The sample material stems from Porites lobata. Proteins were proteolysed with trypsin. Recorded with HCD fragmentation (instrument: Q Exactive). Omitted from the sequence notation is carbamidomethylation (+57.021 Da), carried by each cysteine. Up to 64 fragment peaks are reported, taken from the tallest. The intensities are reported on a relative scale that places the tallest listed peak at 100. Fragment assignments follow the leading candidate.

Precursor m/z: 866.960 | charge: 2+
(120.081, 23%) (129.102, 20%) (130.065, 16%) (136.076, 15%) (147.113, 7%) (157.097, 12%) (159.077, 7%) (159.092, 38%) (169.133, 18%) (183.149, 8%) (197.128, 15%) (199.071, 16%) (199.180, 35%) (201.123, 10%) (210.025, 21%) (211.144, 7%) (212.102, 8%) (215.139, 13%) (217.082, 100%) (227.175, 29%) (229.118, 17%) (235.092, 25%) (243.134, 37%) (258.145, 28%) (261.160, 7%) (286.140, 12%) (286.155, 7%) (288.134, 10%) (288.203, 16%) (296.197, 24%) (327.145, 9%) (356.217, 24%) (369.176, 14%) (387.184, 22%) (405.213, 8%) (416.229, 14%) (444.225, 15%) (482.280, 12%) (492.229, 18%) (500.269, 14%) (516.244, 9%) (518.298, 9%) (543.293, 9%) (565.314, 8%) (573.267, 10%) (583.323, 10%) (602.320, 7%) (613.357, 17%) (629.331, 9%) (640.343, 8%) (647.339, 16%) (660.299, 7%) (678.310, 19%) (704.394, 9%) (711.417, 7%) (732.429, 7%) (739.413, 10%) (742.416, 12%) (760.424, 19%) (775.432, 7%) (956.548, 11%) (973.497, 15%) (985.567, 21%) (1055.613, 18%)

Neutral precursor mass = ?
1731.905 Da, calculated as (m/z − 1.00728) × 2.

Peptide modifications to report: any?
No modification to report.

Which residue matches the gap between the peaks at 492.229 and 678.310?
The gap comes to 186.081. The residue that fits is tryptophan (W), residue mass 186.079.

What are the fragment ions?
mz,ion
235.092,y2
492.229,y5
678.310,y6
973.497,y9
227.175,b2
356.217,b3
500.269,b5
613.357,b6
760.424,b7
956.548,b9
1055.613,b10
217.082,y2-H2O
660.299,y6-H2O
742.416,b7-H2O
199.180,a2
732.429,a7
129.102,int. GV-CO
157.097,int. GV
159.077,int. TG
169.133,int. PV-CO
197.128,int. PV
201.123,int. VE-CO
215.139,int. LE-CO
229.118,int. VE
243.134,int. LE
258.145,int. SGL
261.160,int. LF
286.140,int. GVE
286.155,int. VW
288.134,int. WT
296.197,int. PVV
387.184,int. LESG
405.213,int. SGLF
444.225,int. VWTG
583.323,int. PVVWT
640.343,int. PVVWTG
120.081,Imm-F
159.092,Imm-W

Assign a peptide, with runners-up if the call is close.
LLESGLFPVVWTGVES [99%]

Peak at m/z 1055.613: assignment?
For m/z 1055.613, the assignment is b10: the first 10 residues (LLESGLFPVV), charge 1+.